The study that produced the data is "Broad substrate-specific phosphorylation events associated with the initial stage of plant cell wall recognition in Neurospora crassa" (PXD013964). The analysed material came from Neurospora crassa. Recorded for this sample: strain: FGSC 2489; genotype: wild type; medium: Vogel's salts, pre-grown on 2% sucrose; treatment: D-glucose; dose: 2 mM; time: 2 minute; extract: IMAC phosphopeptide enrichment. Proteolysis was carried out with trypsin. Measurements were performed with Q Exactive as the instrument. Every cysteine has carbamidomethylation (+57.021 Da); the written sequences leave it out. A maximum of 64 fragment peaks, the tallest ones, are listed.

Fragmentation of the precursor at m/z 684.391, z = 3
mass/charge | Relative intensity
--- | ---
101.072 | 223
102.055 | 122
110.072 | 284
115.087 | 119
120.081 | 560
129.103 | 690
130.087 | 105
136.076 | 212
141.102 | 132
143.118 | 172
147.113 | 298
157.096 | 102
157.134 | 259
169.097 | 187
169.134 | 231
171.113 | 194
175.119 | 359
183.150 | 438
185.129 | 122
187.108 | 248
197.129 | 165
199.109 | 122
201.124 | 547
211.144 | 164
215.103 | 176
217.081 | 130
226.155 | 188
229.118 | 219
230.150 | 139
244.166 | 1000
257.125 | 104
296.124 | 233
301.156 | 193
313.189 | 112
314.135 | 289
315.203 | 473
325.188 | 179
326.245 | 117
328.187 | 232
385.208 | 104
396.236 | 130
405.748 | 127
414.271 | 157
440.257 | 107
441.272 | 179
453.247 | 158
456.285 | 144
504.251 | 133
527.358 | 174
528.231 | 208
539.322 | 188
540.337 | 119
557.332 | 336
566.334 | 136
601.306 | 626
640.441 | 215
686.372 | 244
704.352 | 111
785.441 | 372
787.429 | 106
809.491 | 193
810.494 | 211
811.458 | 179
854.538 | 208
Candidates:
* DLTKVEVPTDVDVILVAPK, 99%
Mods: none; Chemical formula: C93H159N21O30; Theoretical neutral mass: 2050.1562 Da; Explained intensity: 47%; Bonds covered: 11 of 18; Protein: Ketol-acid reductoisomerase, mitochondrial (ilv-2, P38674); Taxon: Neurospora crassa; Measured neutral mass: 2050.151 Da
Fragment matches:
| m/z | ion |
|---|---|
| 244.166 | y2 |
| 129.103 | y1-H2O |
| 201.124 | a2 |
| 315.203 | y3 |
| 785.441 | b7 |
| 557.332 | b5 |
| 147.113 | y1 |
| 314.135 | int PTD |
| 686.372 | b6 |
| 296.124 | int PTD-H2O |
| 328.187 | int VEV |
| 229.118 | b2 |
| 640.441 | y6 |
| 528.231 | int PTDVD |
| 854.538 | y8 |
| 226.155 | y2-H2O |
| 539.322 | b5-H2O |
| 441.272 | int DVIL |
| 527.358 | y5 |
| 414.271 | y4 |
| 456.285 | int KVEV |
| 102.055 | E immonium |
| 326.245 | int VIL |
| 130.087 | y1-NH3 |